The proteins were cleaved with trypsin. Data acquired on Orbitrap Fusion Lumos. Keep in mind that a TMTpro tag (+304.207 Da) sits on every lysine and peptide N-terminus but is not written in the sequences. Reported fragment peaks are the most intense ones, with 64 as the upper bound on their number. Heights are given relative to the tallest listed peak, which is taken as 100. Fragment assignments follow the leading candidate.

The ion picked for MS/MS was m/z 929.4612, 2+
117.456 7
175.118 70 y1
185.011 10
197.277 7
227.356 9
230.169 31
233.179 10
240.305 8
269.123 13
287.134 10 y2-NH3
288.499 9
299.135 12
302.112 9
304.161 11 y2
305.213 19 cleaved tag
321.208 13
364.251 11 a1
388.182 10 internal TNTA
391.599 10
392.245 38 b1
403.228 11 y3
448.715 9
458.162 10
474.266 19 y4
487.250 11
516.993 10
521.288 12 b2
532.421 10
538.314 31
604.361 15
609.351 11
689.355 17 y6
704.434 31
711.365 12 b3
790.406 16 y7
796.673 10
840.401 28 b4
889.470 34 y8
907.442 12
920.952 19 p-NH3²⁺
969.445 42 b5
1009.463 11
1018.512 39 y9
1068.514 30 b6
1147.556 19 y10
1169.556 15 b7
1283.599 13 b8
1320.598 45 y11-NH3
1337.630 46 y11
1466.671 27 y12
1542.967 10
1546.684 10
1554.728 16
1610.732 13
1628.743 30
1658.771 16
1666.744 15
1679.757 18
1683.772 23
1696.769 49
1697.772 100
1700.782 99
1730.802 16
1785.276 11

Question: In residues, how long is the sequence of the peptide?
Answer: It contains 13 residues.

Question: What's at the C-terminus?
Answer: Arginine [R].

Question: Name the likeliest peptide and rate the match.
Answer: SEW(+3.99)EEVTNTAVER, 90%

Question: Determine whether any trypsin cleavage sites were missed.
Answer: None.

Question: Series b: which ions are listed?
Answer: b1, b2, b3, b4, b5, b6, b7 and b8.

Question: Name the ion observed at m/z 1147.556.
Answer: The ion y10 gives the peak at m/z 1147.556; it corresponds to the last 10 residues (EEVTNTAVER), charge 1+.

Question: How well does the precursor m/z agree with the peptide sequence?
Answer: The m/z calculates to 929.4611, so the error is +0.1 ppm.